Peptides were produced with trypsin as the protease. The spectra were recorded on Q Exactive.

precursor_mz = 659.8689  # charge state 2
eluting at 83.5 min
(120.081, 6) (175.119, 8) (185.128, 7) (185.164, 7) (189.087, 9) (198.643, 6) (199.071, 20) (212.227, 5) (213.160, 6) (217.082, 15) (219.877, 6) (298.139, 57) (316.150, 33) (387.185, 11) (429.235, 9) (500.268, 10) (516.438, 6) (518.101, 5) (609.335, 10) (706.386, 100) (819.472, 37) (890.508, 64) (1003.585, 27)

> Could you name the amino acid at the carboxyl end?
Arginine, i.e. R.

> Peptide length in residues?
Length: 12 residues.

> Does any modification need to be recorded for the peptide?
No modifications to list.

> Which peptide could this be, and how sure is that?
DTVIALPGYITR (confidence 0.99)

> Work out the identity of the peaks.
175.119: y(1)
185.128: IA internal
185.164: VI-CO internal
189.087: a(2)
199.071: b(2)-H2O
213.160: VI internal
217.082: b(2)
298.139: b(3)-H2O
316.150: b(3)
429.235: b(4)
500.268: b(5)
609.335: y(5)
706.386: y(6)
819.472: y(7)
890.508: y(8)
1003.585: y(9)